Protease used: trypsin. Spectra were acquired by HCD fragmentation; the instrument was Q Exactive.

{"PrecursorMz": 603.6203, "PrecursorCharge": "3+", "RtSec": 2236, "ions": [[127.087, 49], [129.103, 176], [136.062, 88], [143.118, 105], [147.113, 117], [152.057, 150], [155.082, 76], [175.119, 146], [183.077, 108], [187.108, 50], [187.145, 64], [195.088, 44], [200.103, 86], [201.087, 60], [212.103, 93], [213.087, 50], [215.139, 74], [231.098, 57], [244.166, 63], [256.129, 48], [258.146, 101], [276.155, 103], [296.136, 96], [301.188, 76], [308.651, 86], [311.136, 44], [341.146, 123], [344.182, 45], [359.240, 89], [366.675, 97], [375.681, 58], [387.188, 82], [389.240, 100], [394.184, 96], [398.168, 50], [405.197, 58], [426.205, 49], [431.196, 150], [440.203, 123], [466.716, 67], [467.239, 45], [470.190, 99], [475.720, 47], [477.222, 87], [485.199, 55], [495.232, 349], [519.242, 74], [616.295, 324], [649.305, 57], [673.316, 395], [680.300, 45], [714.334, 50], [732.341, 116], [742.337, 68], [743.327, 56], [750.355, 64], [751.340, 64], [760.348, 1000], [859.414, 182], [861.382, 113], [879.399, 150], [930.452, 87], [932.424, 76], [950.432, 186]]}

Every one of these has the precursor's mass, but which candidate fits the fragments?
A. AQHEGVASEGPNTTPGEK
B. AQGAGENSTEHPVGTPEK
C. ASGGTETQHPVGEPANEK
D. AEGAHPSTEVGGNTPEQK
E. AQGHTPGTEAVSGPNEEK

Answer: E
Totals of matched b and y ions: 3 for A, 4 for B, 2 for C, 4 for D and 20 for E.

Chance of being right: 99%
Fragment matches: y7 at 760.348 | y6 at 673.316 | b5 at 495.232 | y5 at 616.295 | b10 at 950.432 | y8 at 859.414 | y1-H2O at 129.103 | b9-H2O^2+ at 431.196 | b9 at 879.399 | internal-PNE at 341.146 | b9^2+ at 440.203 | y1 at 147.113 | b8-H2O at 732.341 | b9-H2O at 861.382 | b2-NH3 at 183.077 | y2 at 276.155 | y2-H2O at 258.146 | internal-PNEE at 470.190 | b8-H2O^2+ at 366.675 | internal-GHT at 296.136 | b4 at 394.184 | internal-PN at 212.103 | b5-H2O at 477.222 | y9 at 930.452 | b2 at 200.103 | y5^2+ at 308.651 | y3-H2O at 387.188 | internal-PG at 155.082 | b10-H2O at 932.424 | y4 at 519.242 | y7-H2O at 742.337 | b10-H2O^2+ at 466.716 | b8 at 750.355 | internal-EA at 201.087 | b8^2+ at 375.681 | y3 at 405.197 | b7 at 649.305 | internal-TE at 231.098 | y7-NH3 at 743.327 | internal-TE-H2O at 213.087 | internal-GPNE at 398.168 | internal-VS at 187.108 | internal-PG-CO at 127.087 | internal-TPG at 256.129 | b10^2+ at 475.720 | a5 at 467.239 | internal-GH at 195.088